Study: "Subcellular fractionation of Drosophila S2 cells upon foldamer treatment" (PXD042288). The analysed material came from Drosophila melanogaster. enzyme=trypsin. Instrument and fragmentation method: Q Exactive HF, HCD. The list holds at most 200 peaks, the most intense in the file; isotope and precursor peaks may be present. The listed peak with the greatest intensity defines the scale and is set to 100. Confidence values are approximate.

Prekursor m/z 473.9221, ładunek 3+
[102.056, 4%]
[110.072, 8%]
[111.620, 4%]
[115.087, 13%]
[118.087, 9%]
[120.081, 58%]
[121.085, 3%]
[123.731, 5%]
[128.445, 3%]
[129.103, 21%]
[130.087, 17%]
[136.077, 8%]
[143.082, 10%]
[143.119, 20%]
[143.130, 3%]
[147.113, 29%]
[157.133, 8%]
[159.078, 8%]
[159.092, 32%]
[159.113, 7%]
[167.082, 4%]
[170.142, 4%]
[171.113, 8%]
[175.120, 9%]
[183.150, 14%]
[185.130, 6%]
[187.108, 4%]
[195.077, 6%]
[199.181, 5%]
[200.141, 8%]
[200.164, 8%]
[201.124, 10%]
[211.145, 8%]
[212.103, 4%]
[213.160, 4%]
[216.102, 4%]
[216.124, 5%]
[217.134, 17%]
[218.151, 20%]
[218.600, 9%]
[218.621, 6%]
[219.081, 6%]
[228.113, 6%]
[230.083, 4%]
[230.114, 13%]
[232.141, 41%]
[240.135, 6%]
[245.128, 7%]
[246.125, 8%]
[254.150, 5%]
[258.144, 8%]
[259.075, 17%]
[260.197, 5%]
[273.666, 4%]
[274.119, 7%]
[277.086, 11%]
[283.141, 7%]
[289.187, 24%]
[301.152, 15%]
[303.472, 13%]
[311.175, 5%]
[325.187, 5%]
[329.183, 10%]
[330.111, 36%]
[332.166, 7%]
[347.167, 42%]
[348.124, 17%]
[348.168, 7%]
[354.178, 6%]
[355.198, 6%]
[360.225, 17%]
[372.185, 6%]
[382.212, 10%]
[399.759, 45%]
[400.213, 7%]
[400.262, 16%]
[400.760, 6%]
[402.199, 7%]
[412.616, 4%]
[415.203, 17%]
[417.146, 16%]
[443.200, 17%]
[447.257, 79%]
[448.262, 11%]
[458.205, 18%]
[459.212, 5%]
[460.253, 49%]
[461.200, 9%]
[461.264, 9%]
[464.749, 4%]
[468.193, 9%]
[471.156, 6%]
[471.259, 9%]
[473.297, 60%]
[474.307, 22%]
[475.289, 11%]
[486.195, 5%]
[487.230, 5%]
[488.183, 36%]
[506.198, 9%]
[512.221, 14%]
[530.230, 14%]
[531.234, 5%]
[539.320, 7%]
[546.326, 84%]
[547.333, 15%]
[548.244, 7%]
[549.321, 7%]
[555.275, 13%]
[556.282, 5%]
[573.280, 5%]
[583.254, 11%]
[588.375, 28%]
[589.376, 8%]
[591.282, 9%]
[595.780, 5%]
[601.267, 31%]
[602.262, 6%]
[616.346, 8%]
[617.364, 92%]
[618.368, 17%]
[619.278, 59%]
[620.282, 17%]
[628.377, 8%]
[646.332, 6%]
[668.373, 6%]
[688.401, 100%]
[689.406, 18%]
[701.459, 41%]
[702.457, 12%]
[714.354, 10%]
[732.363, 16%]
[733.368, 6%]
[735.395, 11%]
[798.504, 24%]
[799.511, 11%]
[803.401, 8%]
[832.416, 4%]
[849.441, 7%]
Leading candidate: EM(+15.99)ALSAIAAVSAAAK, very high, 99%
Modifications: oxidation on M2
Elemental formula: C60H106N16O21S
Calculated monoisotopic mass: 1418.7439 Da
Matched intensity: 50%
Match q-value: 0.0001
Order not fixed by the main ion series: E1-M2, L4-S5
What each peak is: 102.056: a1 | 115.087: int AA-CO | 129.103: y1-H2O | 130.087: y1-NH3 | 143.082: int AA | 143.119: int AV-CO | 147.113: y1 | 157.133: int AL-CO | 159.078: int SA | 159.113: int VS-CO | 171.113: int AV | 185.130: int AL | 187.108: int VS | 200.141: y2-H2O | 201.124: y2-NH3 | 212.103: int SAA-H2O | 218.151: y2 | 219.081: int M(+15.99)A | 230.114: int SAA | 240.135: int AVS-H2O | 258.144: int AVS | 259.075: b2-H2O | 273.666: y6²⁺ | 277.086: b2 | 289.187: y3 | 301.152: int SAAA | 329.183: int AAVS | 330.111: b3-H2O | 332.166: int M(+15.99)AL | 348.124: b3 | 360.225: y4 | 443.200: b4-H2O | 447.257: y5 | 448.262: y5+i | 530.230: b5-H2O | 531.234: b5-H2O+i | 546.326: y6 | 547.333: y6+i | 548.244: b5 | 555.275: b6-CH4SO | 556.282: b6-CH4SO+i | 591.282: a6 | 601.267: b6-H2O | 617.364: y7 | 618.368: y7+i | 619.278: b6 | 620.282: b6+i | 688.401: y8 | 689.406: y8+i | 714.354: b7-H2O | 732.363: b7 | 733.368: b7+i | 803.401: b8